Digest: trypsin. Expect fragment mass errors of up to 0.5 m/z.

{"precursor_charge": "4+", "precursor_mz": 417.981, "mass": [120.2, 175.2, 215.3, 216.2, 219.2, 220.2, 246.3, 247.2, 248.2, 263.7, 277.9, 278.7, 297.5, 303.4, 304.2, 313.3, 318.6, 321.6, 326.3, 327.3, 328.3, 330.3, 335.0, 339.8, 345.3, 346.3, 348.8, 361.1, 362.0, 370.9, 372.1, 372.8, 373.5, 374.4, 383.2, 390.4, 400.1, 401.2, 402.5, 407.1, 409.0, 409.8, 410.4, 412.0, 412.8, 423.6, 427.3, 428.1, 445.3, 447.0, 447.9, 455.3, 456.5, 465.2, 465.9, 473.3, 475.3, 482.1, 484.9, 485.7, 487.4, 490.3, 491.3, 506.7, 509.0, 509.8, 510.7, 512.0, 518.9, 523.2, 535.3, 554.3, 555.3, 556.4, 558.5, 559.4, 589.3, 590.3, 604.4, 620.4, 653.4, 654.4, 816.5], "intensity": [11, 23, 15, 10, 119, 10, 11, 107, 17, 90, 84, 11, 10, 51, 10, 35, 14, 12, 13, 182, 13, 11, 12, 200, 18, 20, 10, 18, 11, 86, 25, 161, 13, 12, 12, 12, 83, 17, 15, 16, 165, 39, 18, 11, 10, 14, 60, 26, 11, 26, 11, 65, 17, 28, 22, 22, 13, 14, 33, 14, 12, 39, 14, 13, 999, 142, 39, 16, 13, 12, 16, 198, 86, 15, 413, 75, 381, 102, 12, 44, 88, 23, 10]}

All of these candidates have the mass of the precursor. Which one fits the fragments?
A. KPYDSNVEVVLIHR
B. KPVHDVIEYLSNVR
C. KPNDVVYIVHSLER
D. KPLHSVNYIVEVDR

C
Ion matches (b and y): 5 for A, 8 for B, 19 for C and 4 for D.

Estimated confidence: 99%
Assignments: y1 175.2; b5 2+ 277.9; b6 2+ 327.3; y8 3+ 339.8; y6 2+ 370.9; y9 3+ 372.8; b7 2+ 409.0; b4 455.3; b8 2+ 465.2; y8 2+ 509.0; b5 554.3; b5 M+1 555.3; y9 2+ 558.5; b6 653.4; b6 M+1 654.4